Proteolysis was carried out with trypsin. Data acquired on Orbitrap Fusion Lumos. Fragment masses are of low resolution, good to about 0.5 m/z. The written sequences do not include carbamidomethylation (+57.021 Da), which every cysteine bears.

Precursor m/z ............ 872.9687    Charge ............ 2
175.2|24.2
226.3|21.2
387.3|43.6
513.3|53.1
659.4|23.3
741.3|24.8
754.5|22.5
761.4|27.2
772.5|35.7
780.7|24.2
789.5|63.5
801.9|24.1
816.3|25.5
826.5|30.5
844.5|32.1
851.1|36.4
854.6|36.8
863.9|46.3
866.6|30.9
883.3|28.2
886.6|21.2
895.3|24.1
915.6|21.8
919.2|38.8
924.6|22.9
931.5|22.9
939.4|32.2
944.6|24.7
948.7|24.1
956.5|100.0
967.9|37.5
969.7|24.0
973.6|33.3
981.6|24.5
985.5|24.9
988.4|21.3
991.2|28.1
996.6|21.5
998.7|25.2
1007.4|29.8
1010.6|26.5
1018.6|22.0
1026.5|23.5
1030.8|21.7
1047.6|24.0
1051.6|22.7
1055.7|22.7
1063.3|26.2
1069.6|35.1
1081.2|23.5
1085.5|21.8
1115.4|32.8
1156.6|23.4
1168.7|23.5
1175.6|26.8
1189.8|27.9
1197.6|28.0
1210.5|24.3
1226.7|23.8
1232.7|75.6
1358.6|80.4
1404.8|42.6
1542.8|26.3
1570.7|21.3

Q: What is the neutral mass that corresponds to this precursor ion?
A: It is 1743.923 Da, since (m/z − 1.00728) × 2 gives that value.

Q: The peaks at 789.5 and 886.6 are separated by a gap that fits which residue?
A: The interval measures 97.1 and matches proline (P), residue mass 97.1.

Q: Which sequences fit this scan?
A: IARGDYIPTQQDVLR
Estimated probability: 99%

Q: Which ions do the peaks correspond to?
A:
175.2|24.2 [y1]
226.3|21.2 [unknown]
387.3|43.6 [y3]
513.3|53.1 [b5]
659.4|23.3 [b6-NH3]
741.3|24.8 [unknown]
754.5|22.5 [unknown]
761.4|27.2 [a7]
772.5|35.7 [unknown]
780.7|24.2 [unknown]
789.5|63.5 [b7]
801.9|24.1 [unknown]
816.3|25.5 [unknown]
826.5|30.5 [unknown]
844.5|32.1 [unknown]
851.1|36.4 [unknown]
854.6|36.8 [unknown]
863.9|46.3 [parent-H2O^2]
866.6|30.9 [unknown]
883.3|28.2 [unknown]
886.6|21.2 [b8]
895.3|24.1 [unknown]
915.6|21.8 [unknown]
919.2|38.8 [unknown]
924.6|22.9 [unknown]
931.5|22.9 [unknown]
939.4|32.2 [unknown]
944.6|24.7 [unknown]
948.7|24.1 [unknown]
956.5|100.0 [y8]
967.9|37.5 [unknown]
969.7|24.0 [unknown]
973.6|33.3 [unknown]
981.6|24.5 [unknown]
985.5|24.9 [unknown]
988.4|21.3 [unknown]
991.2|28.1 [unknown]
996.6|21.5 [unknown]
998.7|25.2 [unknown]
1007.4|29.8 [unknown]
1010.6|26.5 [unknown]
1018.6|22.0 [unknown]
1026.5|23.5 [unknown]
1030.8|21.7 [unknown]
1047.6|24.0 [unknown]
1051.6|22.7 [y9-H2O]
1055.7|22.7 [unknown]
1063.3|26.2 [unknown]
1069.6|35.1 [y9]
1081.2|23.5 [unknown]
1085.5|21.8 [unknown]
1115.4|32.8 [unknown]
1156.6|23.4 [unknown]
1168.7|23.5 [unknown]
1175.6|26.8 [unknown]
1189.8|27.9 [unknown]
1197.6|28.0 [unknown]
1210.5|24.3 [unknown]
1226.7|23.8 [b11-NH3]
1232.7|75.6 [y10]
1358.6|80.4 [b12]
1404.8|42.6 [y12]
1542.8|26.3 [y13-H2O or a14]
1570.7|21.3 [b14]

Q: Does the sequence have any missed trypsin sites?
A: 1: after R3.

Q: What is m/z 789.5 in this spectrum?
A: The signal at m/z 789.5 is annotated b7: the first 7 residues (IARGDYI), charge 1+.